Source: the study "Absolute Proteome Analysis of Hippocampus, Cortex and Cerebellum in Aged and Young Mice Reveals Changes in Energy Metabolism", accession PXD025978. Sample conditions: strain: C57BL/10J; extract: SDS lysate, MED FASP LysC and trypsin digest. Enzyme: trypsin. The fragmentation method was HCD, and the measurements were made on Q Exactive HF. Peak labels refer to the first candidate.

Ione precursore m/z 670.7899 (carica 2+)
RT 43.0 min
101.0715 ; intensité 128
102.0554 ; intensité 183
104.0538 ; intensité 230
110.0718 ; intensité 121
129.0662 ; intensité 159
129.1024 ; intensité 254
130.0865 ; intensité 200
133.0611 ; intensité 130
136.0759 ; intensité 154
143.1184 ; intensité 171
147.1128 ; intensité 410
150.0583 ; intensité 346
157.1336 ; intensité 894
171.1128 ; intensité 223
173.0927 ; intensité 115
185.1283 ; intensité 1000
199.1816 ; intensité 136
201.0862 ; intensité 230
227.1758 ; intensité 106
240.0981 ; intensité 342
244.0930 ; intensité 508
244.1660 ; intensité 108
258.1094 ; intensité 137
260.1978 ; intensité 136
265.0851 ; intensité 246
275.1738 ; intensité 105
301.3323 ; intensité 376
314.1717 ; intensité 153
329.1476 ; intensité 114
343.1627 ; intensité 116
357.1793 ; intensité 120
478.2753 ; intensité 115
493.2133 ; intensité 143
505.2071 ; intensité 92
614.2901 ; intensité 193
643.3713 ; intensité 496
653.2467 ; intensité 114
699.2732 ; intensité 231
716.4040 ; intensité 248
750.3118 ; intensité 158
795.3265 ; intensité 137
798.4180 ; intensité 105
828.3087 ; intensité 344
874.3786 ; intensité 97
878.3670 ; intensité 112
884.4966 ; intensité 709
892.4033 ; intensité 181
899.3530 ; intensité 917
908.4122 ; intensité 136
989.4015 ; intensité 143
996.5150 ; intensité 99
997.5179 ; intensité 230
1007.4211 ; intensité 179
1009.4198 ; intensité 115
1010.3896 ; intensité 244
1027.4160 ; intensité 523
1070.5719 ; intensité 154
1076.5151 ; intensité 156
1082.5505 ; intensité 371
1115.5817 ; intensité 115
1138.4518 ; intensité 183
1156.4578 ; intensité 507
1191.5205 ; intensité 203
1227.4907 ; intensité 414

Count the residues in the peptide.
Its length is 11 residues.

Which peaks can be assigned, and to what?
y1 +M 150.0583; y2 +D 265.0851; y5 +RYD 699.2732; y6 +E 828.3087; y7 +A 899.3530; y8 +Q 1027.4160; y9 +E 1156.4578; y10 +A 1227.4907; b2 +LA 185.1283; b3 +E 314.1717; b7 798.4180; b9 +YD 1076.5151; b10 +D 1191.5205; y8-H2O 1009.4198; y8-NH3 1010.3896; y8-H2O++ 505.2071; y9-H2O 1138.4518; a2 157.1336; int(AE-CO) 173.0927; int(AE) 201.0862; int(EQ-H2O) 240.0981; int(EQ) 258.1094; int(AEQ) 329.1476; imm. Q 101.0715; imm. E 102.0554; imm. M 104.0538; imm. Y 136.0759

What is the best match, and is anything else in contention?
LAEQAERYDDM
Certainty: near certain, 99%

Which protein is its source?
14-3-3 protein eta (Ywhah, P68510), residues 13 to 23; it is shared, with other genes numbering 5.

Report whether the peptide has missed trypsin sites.
1, namely after R7.